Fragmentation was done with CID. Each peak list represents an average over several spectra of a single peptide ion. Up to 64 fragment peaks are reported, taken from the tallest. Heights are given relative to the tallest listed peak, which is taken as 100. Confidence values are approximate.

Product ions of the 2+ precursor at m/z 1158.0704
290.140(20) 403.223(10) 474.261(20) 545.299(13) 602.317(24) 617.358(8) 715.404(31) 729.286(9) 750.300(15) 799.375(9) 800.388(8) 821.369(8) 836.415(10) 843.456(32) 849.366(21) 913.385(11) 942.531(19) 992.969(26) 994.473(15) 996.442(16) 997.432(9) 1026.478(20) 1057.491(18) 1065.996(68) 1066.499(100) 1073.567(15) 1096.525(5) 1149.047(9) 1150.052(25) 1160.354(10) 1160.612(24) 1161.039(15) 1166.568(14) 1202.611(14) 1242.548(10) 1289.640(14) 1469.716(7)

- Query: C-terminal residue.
  Arginine, R.

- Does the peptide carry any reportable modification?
  Negative.

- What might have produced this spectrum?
  ALPESWNDISEMVQLQALDR, almost certain, 99%

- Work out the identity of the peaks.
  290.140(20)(y2+) 403.223(10)(y3+) 474.261(20)(y4+) 545.299(13)(?) 602.317(24)(y5+) 617.358(8)(?) 715.404(31)(y6+) 729.286(9)(?) 750.300(15)(?) 799.375(9)(?) 800.388(8)(?) 821.369(8)(?) 836.415(10)(?) 843.456(32)(y7+) 849.366(21)(?) 913.385(11)(b8+) 942.531(19)(y8+) 992.969(26)(?) 994.473(15)(?) 996.442(16)(?) 997.432(9)(?) 1026.478(20)(b9+) 1057.491(18)(y18-NH3++) 1065.996(68)(y18++) 1066.499(100)(y18++ 13C) 1073.567(15)(y9+) 1096.525(5)(?) 1149.047(9)(precursor-H2O++) 1150.052(25)(?) 1160.354(10)(?) 1160.612(24)(?) 1161.039(15)(?) 1166.568(14)(?) 1202.611(14)(y10+) 1242.548(10)(b11+) 1289.640(14)(y11+) 1469.716(7)(?)

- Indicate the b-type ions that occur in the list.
  b8, b9 and b11.